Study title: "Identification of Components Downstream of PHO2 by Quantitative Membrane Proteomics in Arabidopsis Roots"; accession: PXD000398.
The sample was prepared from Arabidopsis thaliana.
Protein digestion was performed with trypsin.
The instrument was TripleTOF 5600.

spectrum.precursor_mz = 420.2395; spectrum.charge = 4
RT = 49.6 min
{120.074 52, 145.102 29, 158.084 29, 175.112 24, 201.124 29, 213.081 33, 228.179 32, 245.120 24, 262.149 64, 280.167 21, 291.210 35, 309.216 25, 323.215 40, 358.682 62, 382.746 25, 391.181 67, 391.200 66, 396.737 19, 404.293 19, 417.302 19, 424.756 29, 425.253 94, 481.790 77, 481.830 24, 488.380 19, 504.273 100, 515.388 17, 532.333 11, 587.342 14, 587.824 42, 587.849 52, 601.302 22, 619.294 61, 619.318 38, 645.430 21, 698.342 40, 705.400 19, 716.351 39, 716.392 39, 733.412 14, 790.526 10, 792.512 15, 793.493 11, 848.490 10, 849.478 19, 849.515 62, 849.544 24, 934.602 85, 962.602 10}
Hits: {"[iTRAQ4plex]-K[iTRAQ4plex]VEFGLPDLESR": "99%"}
Error: -3.1 ppm
Share of listed intensity explained: 49%
Bonds covered: 8 of 11
Protein: 26S proteasome regulatory subunit 7 homolog A (RPT1A, Q9SSB5)
Residues: 333-344
Species: Arabidopsis thaliana
Neutral mass: 1676.929 Da
Identified fragments:
262.149,y2
323.215,b3++
358.682,y6++
391.200,y3
417.302,b1
425.253,b5++
481.790,b6++
488.380,a2
504.273,y4
587.849,b8++
601.302,y5-H2O
619.294,y5
645.430,b3
698.342,y6-H2O
716.351,y6
849.515,b5
962.602,b6